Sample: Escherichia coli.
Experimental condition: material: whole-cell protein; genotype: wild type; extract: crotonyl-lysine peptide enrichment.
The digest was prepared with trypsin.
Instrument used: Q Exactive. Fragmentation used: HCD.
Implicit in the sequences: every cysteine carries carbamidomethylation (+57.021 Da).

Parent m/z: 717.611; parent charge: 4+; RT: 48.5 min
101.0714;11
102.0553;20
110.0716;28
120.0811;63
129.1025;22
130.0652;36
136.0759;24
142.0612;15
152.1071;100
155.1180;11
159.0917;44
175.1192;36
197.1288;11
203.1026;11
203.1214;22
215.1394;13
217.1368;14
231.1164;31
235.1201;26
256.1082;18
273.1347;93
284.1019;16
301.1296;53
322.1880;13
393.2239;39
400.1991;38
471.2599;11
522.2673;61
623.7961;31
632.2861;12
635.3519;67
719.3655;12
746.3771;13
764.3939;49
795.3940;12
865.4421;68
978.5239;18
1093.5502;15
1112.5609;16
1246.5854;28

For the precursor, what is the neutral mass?
2866.415 Da, i.e. (m/z − 1.00728) × 4.

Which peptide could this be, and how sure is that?
NWVMIPHVTHFDK[Crotonyl]TDITELEAFR 0.99

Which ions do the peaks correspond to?
imm(E) = 102.0553, imm(H) = 110.0716, imm(F) = 120.0811, imm(W) = 159.0917, y1 = 175.1192, internal IT-H2O = 197.1288, internal VM-CO = 203.1214, internal IT = 215.1394, internal VM = 231.1164, internal PH = 235.1201, a2 = 273.1347, b2-NH3 = 284.1019, b2 = 301.1296, y2 = 322.1880, y3 = 393.2239, b3 = 400.1991, y4 = 522.2673, y5 = 635.3519, internal PHVTHF = 719.3655, y6-H2O = 746.3771, y6 = 764.3939, y7 = 865.4421, y8 = 978.5239, y9 = 1093.5502, y18++ = 1112.5609

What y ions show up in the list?
y1, y2, y3, y4, y5, y6, y7, y8, y9 and y18.

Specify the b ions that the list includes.
b2 and b3.